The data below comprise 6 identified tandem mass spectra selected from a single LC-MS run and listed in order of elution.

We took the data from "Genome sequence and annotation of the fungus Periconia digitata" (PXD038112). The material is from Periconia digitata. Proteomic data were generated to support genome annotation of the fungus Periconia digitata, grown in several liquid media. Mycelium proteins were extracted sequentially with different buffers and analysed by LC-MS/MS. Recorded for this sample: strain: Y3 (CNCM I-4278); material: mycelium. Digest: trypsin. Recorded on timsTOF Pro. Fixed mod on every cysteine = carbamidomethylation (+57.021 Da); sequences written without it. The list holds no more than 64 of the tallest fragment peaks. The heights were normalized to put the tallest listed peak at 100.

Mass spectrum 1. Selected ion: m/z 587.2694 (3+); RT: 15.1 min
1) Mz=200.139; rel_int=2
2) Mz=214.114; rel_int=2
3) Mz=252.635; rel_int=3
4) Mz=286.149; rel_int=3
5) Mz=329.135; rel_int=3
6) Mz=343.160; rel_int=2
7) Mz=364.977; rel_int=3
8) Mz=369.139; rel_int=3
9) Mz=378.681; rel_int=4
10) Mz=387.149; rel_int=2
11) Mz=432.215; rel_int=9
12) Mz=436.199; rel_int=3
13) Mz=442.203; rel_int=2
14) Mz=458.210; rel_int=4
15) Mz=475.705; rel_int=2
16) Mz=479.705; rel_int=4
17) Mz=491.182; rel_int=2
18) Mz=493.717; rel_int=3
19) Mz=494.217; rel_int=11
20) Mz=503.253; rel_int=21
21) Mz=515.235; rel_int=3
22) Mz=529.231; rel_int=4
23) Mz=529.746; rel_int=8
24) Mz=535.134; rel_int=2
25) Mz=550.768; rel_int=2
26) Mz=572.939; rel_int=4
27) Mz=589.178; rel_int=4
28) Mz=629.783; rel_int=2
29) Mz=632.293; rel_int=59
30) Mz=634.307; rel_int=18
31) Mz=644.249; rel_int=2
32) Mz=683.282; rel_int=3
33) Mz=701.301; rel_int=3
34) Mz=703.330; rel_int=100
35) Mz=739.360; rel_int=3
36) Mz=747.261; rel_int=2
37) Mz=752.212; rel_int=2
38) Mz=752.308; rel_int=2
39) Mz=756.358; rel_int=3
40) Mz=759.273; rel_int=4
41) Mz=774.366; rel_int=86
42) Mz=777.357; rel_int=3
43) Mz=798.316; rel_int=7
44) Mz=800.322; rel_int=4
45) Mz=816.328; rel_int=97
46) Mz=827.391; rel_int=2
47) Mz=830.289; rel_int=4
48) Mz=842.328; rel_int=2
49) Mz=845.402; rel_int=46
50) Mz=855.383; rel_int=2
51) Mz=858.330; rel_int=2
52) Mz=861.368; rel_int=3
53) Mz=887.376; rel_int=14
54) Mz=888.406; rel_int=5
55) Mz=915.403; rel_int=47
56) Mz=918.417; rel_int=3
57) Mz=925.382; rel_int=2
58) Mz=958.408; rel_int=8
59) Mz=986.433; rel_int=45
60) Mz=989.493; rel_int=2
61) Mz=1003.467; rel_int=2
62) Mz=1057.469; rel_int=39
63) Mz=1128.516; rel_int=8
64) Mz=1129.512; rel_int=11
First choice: KVDDEGGDVAAAEADAAR
Posterior probability: 90%
Calculated mass: 1758.8020 Da; Mass error: -8.9 ppm; Bond coverage: 8 of 17; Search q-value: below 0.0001; Protein match: STI1 domain-containing protein (PDIGIT_LOCUS1198, A0A9W4XDS8); Order taken from the database: K1-G7, D15-R18
Explained peaks: 343.160 (y7-H2O²⁺) | 378.681 (y8-H2O²⁺) | 387.149 (AEAD internal) | 432.215 (y4) | 493.717 (b10²⁺) | 503.253 (y5) | 632.293 (y6) | 701.301 (b7) | 703.330 (y7) | 756.358 (y8-H2O) | 774.366 (y8) | 798.316 (b8-H2O) | 816.328 (b8) | 827.391 (y9-H2O) | 845.402 (y9) | 915.403 (b9) | 986.433 (b10) | 1057.469 (b11)

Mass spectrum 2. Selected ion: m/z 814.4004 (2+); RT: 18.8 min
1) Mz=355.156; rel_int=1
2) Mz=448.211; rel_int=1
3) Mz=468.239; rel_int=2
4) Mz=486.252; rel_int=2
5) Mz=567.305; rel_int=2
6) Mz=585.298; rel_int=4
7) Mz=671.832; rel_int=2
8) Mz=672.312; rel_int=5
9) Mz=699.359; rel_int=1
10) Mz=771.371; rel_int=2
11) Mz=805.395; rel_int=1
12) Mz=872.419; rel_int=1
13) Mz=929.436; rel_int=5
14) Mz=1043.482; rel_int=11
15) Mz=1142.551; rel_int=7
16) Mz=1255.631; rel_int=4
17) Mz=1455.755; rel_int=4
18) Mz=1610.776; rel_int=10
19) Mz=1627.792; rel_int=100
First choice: GDLSLVNGTVSHSADR
Posterior probability: 99%
Calculated mass: 1626.7962 Da; Mass error: -6.1 ppm; Bond coverage: 10 of 15; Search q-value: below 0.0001; Protein match: Inorganic pyrophosphatase (PDIGIT_LOCUS2079, A0A9W4U635); Order taken from the database: G1-D2, S11-H12, S13-R16
Explained peaks: 355.156 (b4-H2O) | 448.211 (y4) | 468.239 (b5-H2O) | 486.252 (b5) | 567.305 (b6-H2O) | 671.832 (y13²⁺) | 672.312 (y6) | 699.359 (b7) | 771.371 (y7) | 805.395 (precursor-H2O²⁺) | 872.419 (y8) | 929.436 (y9) | 1043.482 (y10) | 1142.551 (y11) | 1255.631 (y12) | 1455.755 (y14) | 1627.792 (precursor)

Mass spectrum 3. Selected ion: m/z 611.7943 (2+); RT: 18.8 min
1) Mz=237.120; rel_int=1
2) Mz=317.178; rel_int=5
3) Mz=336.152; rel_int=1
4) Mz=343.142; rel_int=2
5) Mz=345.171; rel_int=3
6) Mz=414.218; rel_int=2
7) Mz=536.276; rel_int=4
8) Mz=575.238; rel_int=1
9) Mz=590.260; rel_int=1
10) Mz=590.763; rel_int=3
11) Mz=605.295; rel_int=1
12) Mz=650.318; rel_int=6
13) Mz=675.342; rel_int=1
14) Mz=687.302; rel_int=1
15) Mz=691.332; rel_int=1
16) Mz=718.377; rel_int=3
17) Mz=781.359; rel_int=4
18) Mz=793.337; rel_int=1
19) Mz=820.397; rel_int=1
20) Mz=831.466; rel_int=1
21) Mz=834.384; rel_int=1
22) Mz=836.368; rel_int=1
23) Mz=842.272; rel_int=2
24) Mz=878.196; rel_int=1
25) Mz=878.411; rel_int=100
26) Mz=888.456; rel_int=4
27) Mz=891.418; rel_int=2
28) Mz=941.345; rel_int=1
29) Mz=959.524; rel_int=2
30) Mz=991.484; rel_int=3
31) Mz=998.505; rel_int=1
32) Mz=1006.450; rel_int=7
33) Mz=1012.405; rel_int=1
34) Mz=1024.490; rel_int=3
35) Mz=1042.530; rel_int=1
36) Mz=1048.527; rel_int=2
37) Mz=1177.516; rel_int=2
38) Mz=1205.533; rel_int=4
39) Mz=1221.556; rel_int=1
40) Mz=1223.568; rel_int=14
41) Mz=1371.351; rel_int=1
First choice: SSGIPMNPTYR
Posterior probability: 99%
Calculated mass: 1221.5812 Da; Mass error: -5.9 ppm; Bond coverage: 6 of 10; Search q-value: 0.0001; Protein match: 21 kDa subunit of NADH dehydrogenase (PDIGIT_LOCUS11461, A0A9W4UKI9); Order taken from the database: P8-R11
Explained peaks: 317.178 (a4) | 343.142 (PMN internal) | 345.171 (b4) | 536.276 (y4) | 650.318 (y5) | 687.302 (b7) | 781.359 (y6) | 878.411 (y7) | 991.484 (y8) | 1048.527 (y9)

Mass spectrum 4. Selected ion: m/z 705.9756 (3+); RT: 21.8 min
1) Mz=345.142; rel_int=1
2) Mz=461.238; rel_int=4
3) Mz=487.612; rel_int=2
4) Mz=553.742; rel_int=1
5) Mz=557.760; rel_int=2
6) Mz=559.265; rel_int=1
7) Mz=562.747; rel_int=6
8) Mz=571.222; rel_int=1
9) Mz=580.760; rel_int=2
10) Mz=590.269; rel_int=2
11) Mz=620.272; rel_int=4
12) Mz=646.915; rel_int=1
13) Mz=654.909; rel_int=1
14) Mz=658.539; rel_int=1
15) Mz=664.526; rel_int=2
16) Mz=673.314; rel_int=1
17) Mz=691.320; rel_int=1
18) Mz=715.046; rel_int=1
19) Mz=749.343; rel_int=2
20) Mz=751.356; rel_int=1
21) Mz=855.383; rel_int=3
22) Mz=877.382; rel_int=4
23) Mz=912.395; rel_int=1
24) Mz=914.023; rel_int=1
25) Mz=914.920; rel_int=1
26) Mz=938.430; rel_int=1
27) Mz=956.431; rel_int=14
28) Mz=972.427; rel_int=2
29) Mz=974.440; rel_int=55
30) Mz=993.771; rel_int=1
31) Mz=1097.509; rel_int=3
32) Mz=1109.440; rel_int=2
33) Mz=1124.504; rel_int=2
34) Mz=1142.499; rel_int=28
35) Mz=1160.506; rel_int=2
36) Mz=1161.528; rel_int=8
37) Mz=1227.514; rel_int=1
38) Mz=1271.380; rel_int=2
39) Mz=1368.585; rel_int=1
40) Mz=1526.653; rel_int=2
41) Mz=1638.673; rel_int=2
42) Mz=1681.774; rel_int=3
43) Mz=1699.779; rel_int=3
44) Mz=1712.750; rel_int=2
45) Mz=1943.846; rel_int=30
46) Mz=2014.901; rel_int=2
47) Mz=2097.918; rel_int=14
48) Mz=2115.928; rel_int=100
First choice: TADESTHLTWPEGTEGAADK
Posterior probability: 99%
Calculated mass: 2114.9393 Da; Mass error: -16.2 ppm; Bond coverage: 13 of 19; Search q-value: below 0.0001; Protein match: Elongation factor Tu (PDIGIT_LOCUS14500, A0A9W4UT17); Order taken from the database: S5-L8, A17-K20
Explained peaks: 461.238 (y5) | 562.747 (b10-H2O²⁺) | 580.760 (y11²⁺) | 590.269 (y6) | 620.272 (b11²⁺) | 673.314 (y7-H2O) | 691.320 (y7) | 855.383 (b8) | 877.382 (y9) | 914.920 (y17²⁺) | 938.430 (b9-H2O) | 956.431 (b9) | 972.427 (y18²⁺) | 974.440 (y10) | 1124.504 (b10-H2O) | 1142.499 (b10) | 1160.506 (y11) | 1368.585 (b12) | 1526.653 (b14) | 1681.774 (y16-H2O) | 1699.779 (y16) | 1712.750 (b16) | 1943.846 (y18) | 2014.901 (y19) | 2115.928 (precursor)

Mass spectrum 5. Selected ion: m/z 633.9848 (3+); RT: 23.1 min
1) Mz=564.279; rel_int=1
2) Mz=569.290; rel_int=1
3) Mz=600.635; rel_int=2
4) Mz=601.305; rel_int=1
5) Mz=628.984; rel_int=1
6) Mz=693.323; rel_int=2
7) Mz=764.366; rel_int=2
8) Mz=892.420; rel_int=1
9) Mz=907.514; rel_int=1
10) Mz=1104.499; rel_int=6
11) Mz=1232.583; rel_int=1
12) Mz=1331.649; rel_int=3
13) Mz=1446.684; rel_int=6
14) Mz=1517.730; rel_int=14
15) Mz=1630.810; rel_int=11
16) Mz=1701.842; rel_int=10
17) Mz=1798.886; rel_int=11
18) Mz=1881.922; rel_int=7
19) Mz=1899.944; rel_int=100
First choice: TPALADVKPDGAAEFNQR
Posterior probability: 99%
Calculated mass: 1898.9486 Da; Mass error: -8.4 ppm; Bond coverage: 12 of 17; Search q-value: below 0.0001; Protein match: NIPSNAP domain-containing protein (PDIGIT_LOCUS9919, A0A9W4XM99); Order taken from the database: P9-D10, G11-A12, F15-R18
Explained peaks: 564.279 (y4) | 569.290 (b6) | 693.323 (y5) | 764.366 (y6) | 892.420 (y8) | 1104.499 (y10) | 1232.583 (y11) | 1331.649 (y12) | 1446.684 (y13) | 1517.730 (y14) | 1630.810 (y15) | 1701.842 (y16) | 1798.886 (y17) | 1899.944 (precursor)

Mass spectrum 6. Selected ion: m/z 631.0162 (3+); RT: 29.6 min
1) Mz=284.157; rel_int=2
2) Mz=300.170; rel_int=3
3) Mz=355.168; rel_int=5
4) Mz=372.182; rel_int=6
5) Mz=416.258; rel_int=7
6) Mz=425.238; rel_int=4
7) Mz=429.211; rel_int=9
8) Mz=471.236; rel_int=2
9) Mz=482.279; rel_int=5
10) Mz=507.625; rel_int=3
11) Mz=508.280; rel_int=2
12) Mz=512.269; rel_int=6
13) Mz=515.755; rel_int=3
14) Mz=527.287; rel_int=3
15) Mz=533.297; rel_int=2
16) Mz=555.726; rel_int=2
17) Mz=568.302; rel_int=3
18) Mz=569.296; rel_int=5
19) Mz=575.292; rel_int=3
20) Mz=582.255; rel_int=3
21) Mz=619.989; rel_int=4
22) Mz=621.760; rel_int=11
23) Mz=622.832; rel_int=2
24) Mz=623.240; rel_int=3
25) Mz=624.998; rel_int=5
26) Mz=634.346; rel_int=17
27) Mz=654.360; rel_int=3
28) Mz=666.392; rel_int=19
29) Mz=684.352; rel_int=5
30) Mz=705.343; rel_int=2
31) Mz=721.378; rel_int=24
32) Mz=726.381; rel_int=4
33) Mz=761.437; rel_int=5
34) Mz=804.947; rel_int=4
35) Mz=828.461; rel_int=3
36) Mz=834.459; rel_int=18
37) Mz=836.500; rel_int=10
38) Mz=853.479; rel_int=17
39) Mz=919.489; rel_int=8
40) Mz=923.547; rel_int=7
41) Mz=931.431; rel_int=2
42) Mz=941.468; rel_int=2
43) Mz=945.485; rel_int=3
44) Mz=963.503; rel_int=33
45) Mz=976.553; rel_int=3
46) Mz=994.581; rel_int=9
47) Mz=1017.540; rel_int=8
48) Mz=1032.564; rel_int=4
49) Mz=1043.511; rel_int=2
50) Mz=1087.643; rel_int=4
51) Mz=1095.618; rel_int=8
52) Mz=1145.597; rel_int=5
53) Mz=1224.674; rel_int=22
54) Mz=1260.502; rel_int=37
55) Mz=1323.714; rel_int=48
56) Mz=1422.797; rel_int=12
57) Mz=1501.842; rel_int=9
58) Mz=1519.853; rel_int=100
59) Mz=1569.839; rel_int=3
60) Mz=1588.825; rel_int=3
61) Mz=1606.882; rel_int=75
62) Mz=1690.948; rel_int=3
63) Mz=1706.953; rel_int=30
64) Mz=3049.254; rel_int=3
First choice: GQVSPVVETASGLHLIQR
Posterior probability: 99%
Calculated mass: 1890.0323 Da; Mass error: -2.9 ppm; Bond coverage: 12 of 17; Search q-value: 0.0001; Protein match: Peptidyl-prolyl cis-trans isomerase (PDIGIT_LOCUS10497, A0A9W4XQX0); Order taken from the database: G1-Q2, G12-L13, H14-L15, I16-R18
Explained peaks: 284.157 (VSP internal) | 355.168 (b4-NH3) | 372.182 (b4) | 416.258 (y3) | 425.238 (PVVE internal) | 568.302 (b6) | 624.998 (precursor-H2O³⁺) | 666.392 (y5) | 836.500 (y7) | 853.479 (y16²⁺) | 923.547 (y8) | 976.553 (y9-H2O) | 994.581 (y9) | 1095.618 (y10) | 1224.674 (y11) | 1323.714 (y12) | 1422.797 (y13) | 1501.842 (y14-H2O) | 1519.853 (y14) | 1606.882 (y15)
Further peaks fit a co-eluting peptide: LWELSTGVTTR, charge 2, m/z 631.84; its peaks: 300.170 (b2) | 429.211 (b3) | 533.297 (y5) | 634.346 (y6) | 721.378 (y7) | 834.459 (y8) | 963.503 (y9)